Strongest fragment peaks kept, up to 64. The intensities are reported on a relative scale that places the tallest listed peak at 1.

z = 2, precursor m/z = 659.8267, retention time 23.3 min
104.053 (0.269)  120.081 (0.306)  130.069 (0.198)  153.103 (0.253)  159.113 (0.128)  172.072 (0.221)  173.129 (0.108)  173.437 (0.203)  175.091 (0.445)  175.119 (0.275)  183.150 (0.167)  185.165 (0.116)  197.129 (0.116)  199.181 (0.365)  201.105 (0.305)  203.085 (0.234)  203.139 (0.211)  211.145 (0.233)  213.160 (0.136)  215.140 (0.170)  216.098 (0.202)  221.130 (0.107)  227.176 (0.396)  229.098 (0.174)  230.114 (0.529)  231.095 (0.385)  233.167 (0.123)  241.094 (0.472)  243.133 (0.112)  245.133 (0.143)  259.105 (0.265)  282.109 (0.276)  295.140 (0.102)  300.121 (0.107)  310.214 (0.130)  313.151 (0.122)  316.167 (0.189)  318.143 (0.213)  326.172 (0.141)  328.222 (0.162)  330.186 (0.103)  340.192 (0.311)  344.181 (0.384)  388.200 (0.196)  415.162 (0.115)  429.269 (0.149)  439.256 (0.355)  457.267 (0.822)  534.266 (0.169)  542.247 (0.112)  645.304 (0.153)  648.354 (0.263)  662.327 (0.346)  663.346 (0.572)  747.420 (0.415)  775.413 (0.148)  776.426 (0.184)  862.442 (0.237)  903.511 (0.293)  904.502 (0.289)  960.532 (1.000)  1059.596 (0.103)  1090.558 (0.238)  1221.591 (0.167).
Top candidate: PMADQLPEVYR [99%]
Monoisotopic mass: 1317.6387 Da; Mass error: +0.1 ppm; Matched intensity: 16%; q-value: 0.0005; Order not fixed by the main ion series: A3-D4, P7-Y10
Interpreted peaks:
104.053 (0.269)(Imm-M)  120.081 (0.306)(unassigned)  130.069 (0.198)(unassigned)  153.103 (0.253)(unassigned)  159.113 (0.128)(unassigned)  172.072 (0.221)(unassigned)  173.129 (0.108)(unassigned)  173.437 (0.203)(unassigned)  175.091 (0.445)(unassigned)  175.119 (0.275)(y1)  183.150 (0.167)(unassigned)  185.165 (0.116)(unassigned)  197.129 (0.116)(unassigned)  199.181 (0.365)(unassigned)  201.105 (0.305)(a2)  203.085 (0.234)(unassigned)  203.139 (0.211)(unassigned)  211.145 (0.233)(unassigned)  213.160 (0.136)(unassigned)  215.140 (0.170)(unassigned)  216.098 (0.202)(unassigned)  221.130 (0.107)(unassigned)  227.176 (0.396)(unassigned)  229.098 (0.174)(b2)  230.114 (0.529)(unassigned)  231.095 (0.385)(unassigned)  233.167 (0.123)(unassigned)  241.094 (0.472)(unassigned)  243.133 (0.112)(unassigned)  245.133 (0.143)(unassigned)  259.105 (0.265)(unassigned)  282.109 (0.276)(unassigned)  295.140 (0.102)(unassigned)  300.121 (0.107)(unassigned)  310.214 (0.130)(unassigned)  313.151 (0.122)(unassigned)  316.167 (0.189)(unassigned)  318.143 (0.213)(unassigned)  326.172 (0.141)(unassigned)  328.222 (0.162)(unassigned)  330.186 (0.103)(unassigned)  340.192 (0.311)(unassigned)  344.181 (0.384)(unassigned)  388.200 (0.196)(unassigned)  415.162 (0.115)(b4)  429.269 (0.149)(unassigned)  439.256 (0.355)(unassigned)  457.267 (0.822)(unassigned)  534.266 (0.169)(unassigned)  542.247 (0.112)(unassigned)  645.304 (0.153)(unassigned)  648.354 (0.263)(unassigned)  662.327 (0.346)(unassigned)  663.346 (0.572)(y5)  747.420 (0.415)(unassigned)  775.413 (0.148)(unassigned)  776.426 (0.184)(y6)  862.442 (0.237)(unassigned)  903.511 (0.293)(unassigned)  904.502 (0.289)(y7)  960.532 (1.000)(unassigned)  1059.596 (0.103)(unassigned)  1090.558 (0.238)(y9)  1221.591 (0.167)(y10).

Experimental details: The sample is from Arabidopsis thaliana. Conditions of this sample: strain: T87 cell line; material: cultured cells; genotype: stably expressing 3xFLAG-10xHis-NRPE1 and GFP; extract: anti-FLAG affinity purified Pol V complex; medium: JPL3 medium. Protein cleavage by trypsin. For these measurements the instrument was Q Exactive and fragmentation was done by HCD.